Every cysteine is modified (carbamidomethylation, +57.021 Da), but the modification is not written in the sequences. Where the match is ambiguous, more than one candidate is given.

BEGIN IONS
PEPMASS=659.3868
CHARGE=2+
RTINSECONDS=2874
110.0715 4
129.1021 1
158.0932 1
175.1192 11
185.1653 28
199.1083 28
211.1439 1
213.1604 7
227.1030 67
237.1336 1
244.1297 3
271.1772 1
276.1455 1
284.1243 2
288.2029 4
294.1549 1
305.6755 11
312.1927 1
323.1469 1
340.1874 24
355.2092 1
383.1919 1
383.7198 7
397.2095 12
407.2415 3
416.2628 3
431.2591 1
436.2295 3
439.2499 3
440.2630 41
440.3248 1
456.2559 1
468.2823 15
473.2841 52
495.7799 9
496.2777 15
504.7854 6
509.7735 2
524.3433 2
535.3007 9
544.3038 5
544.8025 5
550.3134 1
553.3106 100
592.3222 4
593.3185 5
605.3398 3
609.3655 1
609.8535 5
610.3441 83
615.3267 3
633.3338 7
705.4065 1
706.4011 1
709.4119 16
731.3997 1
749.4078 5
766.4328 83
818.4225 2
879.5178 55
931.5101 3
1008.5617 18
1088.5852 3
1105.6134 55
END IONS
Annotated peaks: y1 at 175.1192; y2 at 288.2029; y3 at 416.2628; y4 at 473.2841; y5 at 610.3441; y6 at 709.4119; y6++ at 355.2092; y7 at 766.4328; y7++ at 383.7198; y8 at 879.5178; y8++ at 440.2630; y9 at 1008.5617; y9++ at 504.7854; y10 at 1105.6134; y10++ at 553.3106; y11++ at 609.8535; b2 at 213.1604; b6 at 609.3655; y1-NH3 at 158.0932; y2-NH3 at 271.1772; y4-NH3 at 456.2559; y5-NH3 at 593.3185; y7-NH3 at 749.4078; y9-H2O++ at 495.7799; y10-NH3 at 1088.5852; y10-H2O++ at 544.3038; y10-NH3++ at 544.8025; a2 at 185.1653; internal PE-CO at 199.1083; internal LP at 211.1439; internal PE at 227.1030; internal VH at 237.1336; internal GVH at 294.1549; internal HGQ at 323.1469; internal LPE at 340.1874; internal PELG at 397.2095; internal LGVH at 407.2415; internal HGQL at 436.2295; internal PELGV at 496.2777; internal PELGVH at 633.3338; imm H at 110.0715
Sequences that fit: {"VLPELGVHGQLR": "99%"}
PTMs: none | Chemical formula: C59H100N18O16 | Share of listed intensity explained: 91% | Bond coverage: 11 of 11 | Observed mass: 1316.759 Da | Order not shown by the fragments: none

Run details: The sample material stems from Homo sapiens. Fragmentation was carried out by HCD.